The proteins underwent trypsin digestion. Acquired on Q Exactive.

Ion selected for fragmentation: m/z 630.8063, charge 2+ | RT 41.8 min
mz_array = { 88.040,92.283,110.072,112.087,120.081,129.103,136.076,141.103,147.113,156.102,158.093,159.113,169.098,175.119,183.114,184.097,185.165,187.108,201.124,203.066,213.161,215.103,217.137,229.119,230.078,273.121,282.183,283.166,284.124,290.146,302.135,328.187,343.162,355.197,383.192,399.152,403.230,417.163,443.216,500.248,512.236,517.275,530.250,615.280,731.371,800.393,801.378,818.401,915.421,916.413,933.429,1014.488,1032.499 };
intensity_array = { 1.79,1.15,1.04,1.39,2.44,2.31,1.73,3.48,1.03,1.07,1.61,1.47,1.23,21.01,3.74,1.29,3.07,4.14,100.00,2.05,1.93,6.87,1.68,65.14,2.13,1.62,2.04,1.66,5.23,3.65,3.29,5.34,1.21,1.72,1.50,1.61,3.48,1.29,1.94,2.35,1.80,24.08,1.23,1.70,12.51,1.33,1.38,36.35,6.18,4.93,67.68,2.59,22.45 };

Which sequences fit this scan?
DLVDSVDNLDR
Reliability: 99%
Other candidates: none in contention

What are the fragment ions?
a1 (88.040), R-NH3 immonium (112.087), y1-NH3 (158.093), internal SV-CO (159.113), internal SV-H2O (169.098), y1 (175.119), internal LV-CO (185.165), internal SV (187.108), a2 (201.124), internal DS (203.066), internal LV (213.161), internal VD (215.103), b2 (229.119), internal DN (230.078), y2-NH3 (273.121), internal VDS-H2O (284.124), y2 (290.146), internal VDS (302.135), b3 (328.187), internal DNL (343.162), y3 (403.230), internal DSVD (417.163), b4 (443.216), y4-NH3 (500.248), b5-H2O (512.236), y4 (517.275), b5 (530.250), y5-NH3 (615.280), y6 (731.371), y7-H2O (800.393), y7-NH3 (801.378), y7 (818.401), y8-H2O (915.421), y8 (933.429), y9-H2O (1014.488), y9 (1032.499)

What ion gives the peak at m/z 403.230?
The ion at m/z 403.230 is y3, corresponding to the last 3 residues (LDR), charge 1+.

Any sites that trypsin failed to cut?
No, none.

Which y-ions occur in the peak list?
y1, y2, y3, y4, y6, y7, y8 and y9.

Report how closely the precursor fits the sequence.
Using the theoretical m/z of 630.8070, one obtains an error of -1.0 ppm.